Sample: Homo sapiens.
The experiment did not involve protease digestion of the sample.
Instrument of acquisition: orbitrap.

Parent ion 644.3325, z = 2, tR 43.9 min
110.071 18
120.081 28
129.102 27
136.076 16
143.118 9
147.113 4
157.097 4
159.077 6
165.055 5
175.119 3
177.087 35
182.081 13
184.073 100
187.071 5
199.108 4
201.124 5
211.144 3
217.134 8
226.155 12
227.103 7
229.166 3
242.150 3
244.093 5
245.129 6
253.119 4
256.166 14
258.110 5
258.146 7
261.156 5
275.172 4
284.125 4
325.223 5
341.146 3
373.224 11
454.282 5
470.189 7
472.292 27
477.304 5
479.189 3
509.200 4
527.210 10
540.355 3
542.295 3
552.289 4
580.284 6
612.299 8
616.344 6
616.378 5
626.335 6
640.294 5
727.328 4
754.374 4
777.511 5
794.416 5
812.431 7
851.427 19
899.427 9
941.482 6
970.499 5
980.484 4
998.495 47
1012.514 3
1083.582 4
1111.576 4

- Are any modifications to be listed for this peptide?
  Modifications to report: none.

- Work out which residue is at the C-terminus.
  It is alanine (A).

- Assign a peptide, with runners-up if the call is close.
  FPKVPEGGEGISA (prob. 99%)

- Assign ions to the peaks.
  b10 at 998.495, y2 at 177.087, imm. F at 120.081, b4 at 472.292, b3 at 373.224, PEGGEG internal at 527.210, a2 at 217.134, PEGGE internal at 470.189, b8 at 812.431, GIS internal at 258.146, b9 at 941.482, y2-H2O at 159.077, b2 at 245.129, a10 at 970.499, EGG internal at 244.093, b8-H2O at 794.416, b4-H2O at 454.282, PKV internal at 325.223, b10-H2O at 980.484, a11 at 1083.582, b11 at 1111.576, PEG internal at 284.125, PEGG internal at 341.146

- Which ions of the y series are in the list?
  y2.

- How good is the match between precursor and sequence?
  The deviation from the calculated m/z of 644.3326 is -0.2 ppm.